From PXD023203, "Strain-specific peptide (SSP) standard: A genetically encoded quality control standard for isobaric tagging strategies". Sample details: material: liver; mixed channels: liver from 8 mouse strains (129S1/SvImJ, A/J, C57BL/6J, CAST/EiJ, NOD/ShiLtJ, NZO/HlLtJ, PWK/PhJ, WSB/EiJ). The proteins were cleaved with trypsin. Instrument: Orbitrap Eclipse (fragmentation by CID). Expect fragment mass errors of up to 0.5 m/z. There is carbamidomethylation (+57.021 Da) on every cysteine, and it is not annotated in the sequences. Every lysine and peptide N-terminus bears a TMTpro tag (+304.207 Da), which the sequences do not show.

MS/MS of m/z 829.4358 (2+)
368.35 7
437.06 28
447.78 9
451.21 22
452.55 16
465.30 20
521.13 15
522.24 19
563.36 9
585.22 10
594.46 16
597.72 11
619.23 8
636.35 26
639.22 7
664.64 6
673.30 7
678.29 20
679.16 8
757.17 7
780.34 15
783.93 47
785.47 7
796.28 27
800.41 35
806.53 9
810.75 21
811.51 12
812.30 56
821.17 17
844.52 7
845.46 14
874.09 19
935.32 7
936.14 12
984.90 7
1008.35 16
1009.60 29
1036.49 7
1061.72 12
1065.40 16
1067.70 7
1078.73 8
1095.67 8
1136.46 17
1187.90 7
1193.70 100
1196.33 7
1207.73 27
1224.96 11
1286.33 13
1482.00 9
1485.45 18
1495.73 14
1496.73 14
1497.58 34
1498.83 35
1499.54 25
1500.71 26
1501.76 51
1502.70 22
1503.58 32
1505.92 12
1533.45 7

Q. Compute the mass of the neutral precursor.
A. Evaluating 2 × (m/z − 1.00728) gives 1656.857 Da.

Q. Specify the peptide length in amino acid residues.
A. 9 residues in total.

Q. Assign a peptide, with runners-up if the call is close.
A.
1) CPSCQAQAK, strong, 95%

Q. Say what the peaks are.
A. 451.21 -> y1, 522.24 -> y2, 1009.60 -> y6, 1193.70 -> y8, 465.30 -> b1, 1008.35 -> b6, 1136.46 -> b7, 1207.73 -> b8, 1078.73 -> y7-H2O

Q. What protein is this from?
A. Protein PML (Pml, Q60953), residues 62 to 70.

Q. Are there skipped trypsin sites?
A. None were missed.

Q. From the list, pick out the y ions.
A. y1, y2, y6 and y8.

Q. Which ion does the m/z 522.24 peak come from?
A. The peak at m/z 522.24 is assigned to y2, which represents the last 2 residues (AK), charge 1+.